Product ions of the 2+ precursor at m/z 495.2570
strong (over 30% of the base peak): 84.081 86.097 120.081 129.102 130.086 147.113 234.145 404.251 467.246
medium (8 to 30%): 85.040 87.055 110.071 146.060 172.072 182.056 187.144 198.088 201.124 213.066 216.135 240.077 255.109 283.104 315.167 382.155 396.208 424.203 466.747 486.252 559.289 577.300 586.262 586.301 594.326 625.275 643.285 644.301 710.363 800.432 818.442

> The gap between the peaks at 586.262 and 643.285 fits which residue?
Observed difference: 57.023. Matching residue: glycine (G). Residue mass: 57.021.

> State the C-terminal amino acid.
Residue: lysine (K).

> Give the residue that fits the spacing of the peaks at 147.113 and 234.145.
The gap amounts to 87.032; the matching residue is serine (S) at residue mass 87.032.

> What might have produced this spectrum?
YAHVN[Deamidated]GLSK
Confidence: high, 99%

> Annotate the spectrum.
129.102 → y(1)-H2O
234.145 → y(2)
84.081 → imm(K-NH3)
86.097 → imm(L/I)
147.113 → y(1)
404.251 → y(4)
130.086 → y(1)-NH3
216.135 → y(2)-H2O
110.071 → imm(H)
643.285 → b(6)
625.275 → b(6)-H2O
586.262 → b(5)
486.252 → p-H2O++